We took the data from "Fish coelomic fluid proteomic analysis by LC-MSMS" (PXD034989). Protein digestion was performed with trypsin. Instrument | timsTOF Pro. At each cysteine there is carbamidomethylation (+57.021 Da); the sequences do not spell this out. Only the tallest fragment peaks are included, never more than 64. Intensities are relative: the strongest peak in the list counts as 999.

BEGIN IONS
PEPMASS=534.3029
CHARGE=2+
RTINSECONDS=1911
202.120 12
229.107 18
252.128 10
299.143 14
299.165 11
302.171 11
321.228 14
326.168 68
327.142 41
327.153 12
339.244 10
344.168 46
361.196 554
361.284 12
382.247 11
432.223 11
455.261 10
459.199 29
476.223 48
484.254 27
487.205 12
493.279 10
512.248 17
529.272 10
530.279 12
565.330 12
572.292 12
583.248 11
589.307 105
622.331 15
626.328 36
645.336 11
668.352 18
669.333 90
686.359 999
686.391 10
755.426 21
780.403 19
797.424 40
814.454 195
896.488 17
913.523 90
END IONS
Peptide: GPVKPLDWR
Conf.: 99%
Competing matches: -
Modified residues: none | Mass error: -1.0 ppm | Neutral mass: 1066.591 Da | Order not fixed by the main ion series: G1-P2, W8-R9
Explained peaks:
361.196	y2+
476.223	y3+
589.307	y4+
686.359	y5+
814.454	y6+
913.523	y7+
382.247	b4+
344.168	y2-NH3+
459.199	y3-NH3+
668.352	y5-H2O+
669.333	y5-NH3+
797.424	y6-NH3+
896.488	y7-NH3+
326.168	internal PLD
512.248	internal PLDW